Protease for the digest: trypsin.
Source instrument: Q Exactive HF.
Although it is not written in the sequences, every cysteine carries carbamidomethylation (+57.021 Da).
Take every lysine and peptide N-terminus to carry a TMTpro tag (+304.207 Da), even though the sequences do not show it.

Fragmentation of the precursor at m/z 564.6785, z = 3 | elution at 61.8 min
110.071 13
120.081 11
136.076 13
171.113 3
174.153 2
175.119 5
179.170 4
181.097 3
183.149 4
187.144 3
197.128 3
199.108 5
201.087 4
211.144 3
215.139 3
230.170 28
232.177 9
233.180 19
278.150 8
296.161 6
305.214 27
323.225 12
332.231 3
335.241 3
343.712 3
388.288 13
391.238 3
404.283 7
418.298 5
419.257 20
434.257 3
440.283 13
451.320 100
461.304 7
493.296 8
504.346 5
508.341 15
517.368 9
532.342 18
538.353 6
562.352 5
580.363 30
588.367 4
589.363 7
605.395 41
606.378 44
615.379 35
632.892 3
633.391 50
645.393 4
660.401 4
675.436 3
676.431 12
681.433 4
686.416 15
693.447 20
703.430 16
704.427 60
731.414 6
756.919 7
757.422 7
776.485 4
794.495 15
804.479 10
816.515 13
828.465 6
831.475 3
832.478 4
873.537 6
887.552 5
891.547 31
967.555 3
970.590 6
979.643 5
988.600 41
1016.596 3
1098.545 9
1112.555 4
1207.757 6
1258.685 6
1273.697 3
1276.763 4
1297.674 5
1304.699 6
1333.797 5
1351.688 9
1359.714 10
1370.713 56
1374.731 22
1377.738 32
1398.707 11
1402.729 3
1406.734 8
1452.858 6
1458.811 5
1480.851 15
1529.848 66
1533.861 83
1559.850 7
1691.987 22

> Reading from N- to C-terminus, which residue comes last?
K, that is, lysine.

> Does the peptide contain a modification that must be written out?
None.

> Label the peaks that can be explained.
- 451.320: y1 +K
- 580.363: y2 +E
- 693.447: y3 +L
- 794.495: y4 +T
- 891.547: y5 +P
- 988.600: y6 +P
- 419.257: b1 +N
- 532.342: b2 +L
- 633.391: b3 +T
- 704.427: b4 +A
- 562.352: y2-H2O
- 675.436: y3-H2O
- 776.485: y4-H2O
- 873.537: y5-H2O
- 970.590: y6-H2O
- 615.379: b3-H2O
- 686.416: b4-H2O
- 504.346: a2
- 605.395: a3
- 676.431: a4
- 278.150: int PPT-H2O
- 296.161: int PPT
- 305.214: cleaved tag

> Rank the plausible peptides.
NLTAPPTLEK, very high, 99%